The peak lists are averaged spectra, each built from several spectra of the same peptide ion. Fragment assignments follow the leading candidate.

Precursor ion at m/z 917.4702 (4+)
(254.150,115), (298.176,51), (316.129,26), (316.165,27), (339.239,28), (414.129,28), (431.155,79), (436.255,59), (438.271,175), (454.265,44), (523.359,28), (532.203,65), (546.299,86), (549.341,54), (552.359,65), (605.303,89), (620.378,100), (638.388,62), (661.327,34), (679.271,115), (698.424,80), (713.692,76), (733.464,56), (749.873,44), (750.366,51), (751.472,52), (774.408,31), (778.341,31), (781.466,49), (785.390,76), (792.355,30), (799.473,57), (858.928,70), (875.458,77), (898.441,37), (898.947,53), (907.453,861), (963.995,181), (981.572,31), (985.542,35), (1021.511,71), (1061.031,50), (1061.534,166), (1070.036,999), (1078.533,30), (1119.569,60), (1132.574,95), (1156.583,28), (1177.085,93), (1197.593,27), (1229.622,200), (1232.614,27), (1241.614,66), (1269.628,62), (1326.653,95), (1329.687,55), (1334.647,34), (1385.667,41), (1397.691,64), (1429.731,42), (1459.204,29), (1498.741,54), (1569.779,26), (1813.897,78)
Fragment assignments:
int PGV	254.150
b3	298.176
int WE	316.129
int PFA	316.165
int WED	431.155
b5-H2O	436.255
int PGVLA	438.271
b5	454.265
int TWED	532.203
y4	546.299
b6-H2O	549.341
y16^3	605.303
b7-H2O	620.378
b7	638.388
y5	661.327
y19^3	713.692
b8-H2O	733.464
y13^2	749.873
y13^2 iso1	750.366
b8	751.472
y6	774.408
y14^2	785.390
y15^2	858.928
y7	875.458
y16-H2O^2	898.441
y16-NH3^2	898.947
y16^2	907.453
y17^2	963.995
b10-H2O	981.572
y18^2	1021.511
y19-H2O^2	1061.031
y8	1061.534
y19^2	1070.036
y20^2	1119.569
y9	1132.574
y21^2	1177.085
y22^2	1241.614
y10	1269.628
y11	1326.653
y23^2	1334.647
y12	1397.691
b13	1429.731
y13	1498.741
y14	1569.779
y16	1813.897
Top hit: SLPGVLAIFTWEDVPDIPFATAGHAWTLDENKR
Match confidence: 0.99
Next best: nothing close
Molecular formula: C170H252N42O49
Cleavages seen: 24 of 32
Organism: Escherichia coli

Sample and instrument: organism=Escherichia coli. Spectra were acquired by HCD fragmentation.